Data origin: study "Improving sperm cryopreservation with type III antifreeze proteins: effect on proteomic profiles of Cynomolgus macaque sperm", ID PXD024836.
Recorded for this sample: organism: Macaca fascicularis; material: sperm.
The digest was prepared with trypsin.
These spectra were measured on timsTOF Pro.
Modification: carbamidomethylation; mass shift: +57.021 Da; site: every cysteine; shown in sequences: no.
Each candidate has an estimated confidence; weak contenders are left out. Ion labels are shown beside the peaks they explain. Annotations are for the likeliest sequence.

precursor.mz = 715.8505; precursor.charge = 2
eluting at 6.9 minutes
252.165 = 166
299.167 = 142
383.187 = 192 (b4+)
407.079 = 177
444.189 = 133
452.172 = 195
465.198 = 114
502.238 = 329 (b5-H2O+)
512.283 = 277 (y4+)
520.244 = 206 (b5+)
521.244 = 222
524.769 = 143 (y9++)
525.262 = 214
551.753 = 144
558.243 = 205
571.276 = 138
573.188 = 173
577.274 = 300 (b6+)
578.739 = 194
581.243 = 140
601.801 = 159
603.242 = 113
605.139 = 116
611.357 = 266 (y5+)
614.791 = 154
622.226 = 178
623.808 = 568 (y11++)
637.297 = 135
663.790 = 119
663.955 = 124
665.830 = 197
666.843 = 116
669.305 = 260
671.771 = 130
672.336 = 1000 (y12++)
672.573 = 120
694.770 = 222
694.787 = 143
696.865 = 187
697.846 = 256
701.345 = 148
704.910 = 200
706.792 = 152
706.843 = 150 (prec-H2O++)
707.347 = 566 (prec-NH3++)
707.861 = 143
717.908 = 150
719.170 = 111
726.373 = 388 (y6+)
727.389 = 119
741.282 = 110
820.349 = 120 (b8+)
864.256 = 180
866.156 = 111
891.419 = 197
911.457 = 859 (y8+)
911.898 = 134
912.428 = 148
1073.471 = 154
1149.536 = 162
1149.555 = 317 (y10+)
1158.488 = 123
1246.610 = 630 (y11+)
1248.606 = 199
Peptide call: SPPTHGQDVHVTR
ID confidence: 99%
Theoretical neutral mass: 1429.7062 Da; Intensity explained: 45%; Backbone bonds with an ion: 9 of 12; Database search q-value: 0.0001; Residues whose order the peaks leave open: H10-R13